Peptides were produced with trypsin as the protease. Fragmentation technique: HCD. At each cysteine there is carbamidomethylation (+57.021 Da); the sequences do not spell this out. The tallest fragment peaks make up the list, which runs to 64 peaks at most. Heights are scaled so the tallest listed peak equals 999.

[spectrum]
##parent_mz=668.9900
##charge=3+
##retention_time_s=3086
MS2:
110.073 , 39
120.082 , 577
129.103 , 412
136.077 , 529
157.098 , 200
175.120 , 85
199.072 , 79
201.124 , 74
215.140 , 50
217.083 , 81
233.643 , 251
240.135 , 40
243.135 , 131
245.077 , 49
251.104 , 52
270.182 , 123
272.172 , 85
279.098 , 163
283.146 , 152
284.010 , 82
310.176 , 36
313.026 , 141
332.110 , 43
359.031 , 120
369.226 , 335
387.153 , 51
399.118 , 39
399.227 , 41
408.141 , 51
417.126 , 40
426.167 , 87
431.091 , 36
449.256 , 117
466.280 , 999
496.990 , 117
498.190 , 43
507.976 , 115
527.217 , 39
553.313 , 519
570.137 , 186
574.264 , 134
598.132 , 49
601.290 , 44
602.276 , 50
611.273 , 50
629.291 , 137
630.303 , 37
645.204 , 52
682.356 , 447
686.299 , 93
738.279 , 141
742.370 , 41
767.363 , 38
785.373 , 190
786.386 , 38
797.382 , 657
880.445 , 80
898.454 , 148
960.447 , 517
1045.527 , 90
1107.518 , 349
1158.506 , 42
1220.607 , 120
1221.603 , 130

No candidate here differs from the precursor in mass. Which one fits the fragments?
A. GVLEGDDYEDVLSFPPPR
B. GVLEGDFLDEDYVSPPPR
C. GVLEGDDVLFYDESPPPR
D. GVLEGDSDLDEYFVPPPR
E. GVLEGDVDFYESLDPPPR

C; GVLEGDDVLFYDESPPPR. Matched b and y ion counts: 9 for A, 9 for B, 18 for C, 8 for D and 10 for E.

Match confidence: fairly confident, 90%
Peak identities:
466.280: y4
797.382: y7
120.082: F immonium
136.077: Y immonium
553.313: y5
960.447: y8
682.356: y6
129.103: a2
1107.518: y9
369.226: y3
233.643: y4^2
157.098: b2
785.373: b8
279.098: int(YD)
898.454: b9
243.135: int(LE)
1221.603: y10 isotope
270.182: b3
1220.607: y10
449.256: y4-NH3
686.299: b7
1045.527: b10
426.167: int(FYD)
175.120: y1
272.172: y2
217.083: int(ES)
880.445: b9-H2O
199.072: int(ES-H2O)
251.104: int(YD-CO)
387.153: int(GDDV)
408.141: int(YDE)
215.140: int(LE-CO)
245.077: int(DE)
332.110: int(DES)
399.227: b4
417.126: int(EGDD)
767.363: b8-H2O